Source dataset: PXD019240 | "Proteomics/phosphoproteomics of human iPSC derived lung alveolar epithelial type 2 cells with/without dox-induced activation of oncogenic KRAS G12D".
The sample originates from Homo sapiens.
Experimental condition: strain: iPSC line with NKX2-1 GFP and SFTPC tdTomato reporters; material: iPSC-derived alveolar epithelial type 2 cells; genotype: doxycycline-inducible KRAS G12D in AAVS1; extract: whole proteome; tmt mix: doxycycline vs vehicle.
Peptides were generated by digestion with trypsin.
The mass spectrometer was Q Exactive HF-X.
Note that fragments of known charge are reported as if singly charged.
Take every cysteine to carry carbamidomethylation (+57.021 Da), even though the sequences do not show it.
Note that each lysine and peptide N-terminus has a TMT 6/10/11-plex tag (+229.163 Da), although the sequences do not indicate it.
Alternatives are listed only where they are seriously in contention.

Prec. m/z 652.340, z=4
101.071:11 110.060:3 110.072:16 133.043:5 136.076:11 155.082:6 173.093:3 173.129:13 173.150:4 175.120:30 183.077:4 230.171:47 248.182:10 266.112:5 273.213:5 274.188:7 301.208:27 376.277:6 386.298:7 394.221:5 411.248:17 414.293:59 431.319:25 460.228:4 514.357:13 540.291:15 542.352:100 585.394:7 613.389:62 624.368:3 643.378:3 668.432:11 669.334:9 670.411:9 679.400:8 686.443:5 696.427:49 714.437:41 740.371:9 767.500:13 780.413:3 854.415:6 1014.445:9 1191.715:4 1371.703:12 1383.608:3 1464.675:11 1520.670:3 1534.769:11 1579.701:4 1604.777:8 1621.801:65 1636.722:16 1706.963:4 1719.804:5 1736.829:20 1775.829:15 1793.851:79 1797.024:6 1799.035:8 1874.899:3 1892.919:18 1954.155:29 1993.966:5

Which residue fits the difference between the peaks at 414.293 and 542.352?
The step is 128.059; glutamine (Q) has residue mass 128.059 and matches it.

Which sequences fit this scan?
1. ALQATVGN(+0.98)SYKCNAEEHVR (confidence 0.98)

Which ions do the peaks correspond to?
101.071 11 imm. Q
110.060 3 none
110.072 16 imm. H
133.043 5 imm. C(cam)
136.076 11 imm. Y
155.082 6 internal AT-H2O
173.093 3 internal AT
173.129 13 none
173.150 4 none
175.120 30 y1
183.077 4 none
230.171 47 intact tag
248.182 10 none
266.112 5 none
273.213 5 a1
274.188 7 y2
301.208 27 b1
376.277 6 none
386.298 7 a2
394.221 5 y3-NH3
411.248 17 y3
414.293 59 b2
431.319 25 none
460.228 4 none
514.357 13 a3
540.291 15 y4
542.352 100 b3
585.394 7 a4
613.389 62 b4
624.368 3 none
643.378 3 none
668.432 11 none
669.334 9 y5
670.411 9 none
679.400 8 none
686.443 5 a5
696.427 49 b5-H2O
714.437 41 b5
740.371 9 y6
767.500 13 none
780.413 3 none
854.415 6 y7
1014.445 9 y8
1191.715 4 none
1371.703 12 y9
1383.608 3 none
1464.675 11 none
1520.670 3 none
1534.769 11 y10
1579.701 4 none
1604.777 8 y11-NH3
1621.801 65 y11
1636.722 16 none
1706.963 4 none
1719.804 5 y12-NH3
1736.829 20 y12
1775.829 15 y13-H2O
1793.851 79 y13
1797.024 6 none
1799.035 8 none
1874.899 3 y14-H2O
1892.919 18 y14
1954.155 29 none
1993.966 5 y15

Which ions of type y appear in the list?
y1, y2, y3, y4, y5, y6, y7, y8, y9, y10, y11, y12, y13, y14 and y15.